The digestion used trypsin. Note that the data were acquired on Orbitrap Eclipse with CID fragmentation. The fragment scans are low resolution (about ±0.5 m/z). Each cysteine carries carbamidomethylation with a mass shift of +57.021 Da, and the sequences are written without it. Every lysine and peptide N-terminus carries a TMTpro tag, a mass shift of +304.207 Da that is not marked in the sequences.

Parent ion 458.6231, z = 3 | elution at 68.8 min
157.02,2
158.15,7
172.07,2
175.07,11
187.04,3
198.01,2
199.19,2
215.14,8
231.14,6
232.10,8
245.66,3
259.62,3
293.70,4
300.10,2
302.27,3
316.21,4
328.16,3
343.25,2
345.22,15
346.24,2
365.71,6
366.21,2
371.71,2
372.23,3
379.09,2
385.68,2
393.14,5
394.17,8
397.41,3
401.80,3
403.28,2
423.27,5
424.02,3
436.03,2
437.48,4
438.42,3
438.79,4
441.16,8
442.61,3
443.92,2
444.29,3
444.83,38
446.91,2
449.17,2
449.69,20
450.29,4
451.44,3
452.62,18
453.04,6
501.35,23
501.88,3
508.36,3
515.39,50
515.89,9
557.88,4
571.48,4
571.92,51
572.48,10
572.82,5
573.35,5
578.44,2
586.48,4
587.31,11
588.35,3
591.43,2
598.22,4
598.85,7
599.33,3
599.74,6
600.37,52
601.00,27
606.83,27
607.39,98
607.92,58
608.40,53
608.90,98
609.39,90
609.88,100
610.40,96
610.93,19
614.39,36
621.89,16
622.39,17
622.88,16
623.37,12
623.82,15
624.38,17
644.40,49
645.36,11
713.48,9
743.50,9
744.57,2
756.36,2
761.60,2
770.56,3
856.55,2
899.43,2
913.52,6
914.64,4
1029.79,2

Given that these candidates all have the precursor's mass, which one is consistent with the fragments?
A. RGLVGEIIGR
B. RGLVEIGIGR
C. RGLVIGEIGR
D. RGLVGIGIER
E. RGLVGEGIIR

(A)

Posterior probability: 0.99
Labelled peaks:
- 600.37: b9++
- 571.92: b8++
- 515.39: b7++
- 644.40: y6
- 614.39: b3-NH3
- 501.35: b2-NH3
- 449.69: b6-H2O++
- 452.62: parent-H2O+++
- 345.22: y3
- 175.07: y1
- 645.36: y6 M+1
- 587.31: y5
- 743.50: y7
- 713.48: b4-NH3
- 441.16: y4-NH3
- 215.14: y2-NH3
- 232.10: y2
- 913.52: y9
- 914.64: y9 M+1
- 588.35: y5 M+1
- 372.23: y7++
- 856.55: y8
- 1029.79: b7
- 744.57: y7 M+1